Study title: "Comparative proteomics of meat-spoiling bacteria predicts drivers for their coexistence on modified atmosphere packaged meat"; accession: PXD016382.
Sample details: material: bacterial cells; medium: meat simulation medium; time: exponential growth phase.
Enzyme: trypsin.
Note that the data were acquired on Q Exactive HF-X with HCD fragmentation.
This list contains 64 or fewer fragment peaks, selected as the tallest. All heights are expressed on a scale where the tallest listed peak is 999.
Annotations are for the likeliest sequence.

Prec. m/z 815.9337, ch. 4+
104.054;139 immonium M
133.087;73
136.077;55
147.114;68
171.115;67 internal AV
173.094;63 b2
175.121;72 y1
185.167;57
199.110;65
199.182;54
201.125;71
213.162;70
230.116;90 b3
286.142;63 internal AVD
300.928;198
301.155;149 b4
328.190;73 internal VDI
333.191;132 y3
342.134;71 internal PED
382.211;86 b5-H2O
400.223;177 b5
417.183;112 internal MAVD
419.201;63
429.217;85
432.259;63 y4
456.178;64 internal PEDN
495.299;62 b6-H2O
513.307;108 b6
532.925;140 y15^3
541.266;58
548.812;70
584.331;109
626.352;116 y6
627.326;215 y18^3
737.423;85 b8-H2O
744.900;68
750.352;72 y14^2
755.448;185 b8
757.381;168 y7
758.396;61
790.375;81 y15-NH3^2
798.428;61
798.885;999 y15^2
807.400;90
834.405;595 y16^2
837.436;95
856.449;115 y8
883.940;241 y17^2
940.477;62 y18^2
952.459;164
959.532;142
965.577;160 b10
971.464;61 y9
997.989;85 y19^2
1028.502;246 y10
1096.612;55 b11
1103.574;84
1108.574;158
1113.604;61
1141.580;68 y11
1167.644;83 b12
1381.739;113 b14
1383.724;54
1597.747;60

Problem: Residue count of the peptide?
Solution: Length: 32 residues.

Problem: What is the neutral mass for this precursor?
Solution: 3259.706 Da = 4 × (m/z − 1.00728).

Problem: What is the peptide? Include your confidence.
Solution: {"TAGAVILEPIMAVDIVAPEDNLGDVMGHVSAR": 0.99}
Probably mixed in: VIGYAIENVPGLLGVDGGFMANIK/3 at m/z 816.45, with 147.114 -> y1, 213.162 -> b2, 837.436 -> y8, 952.459 -> y9, 959.532 -> b9, 1113.604 -> b11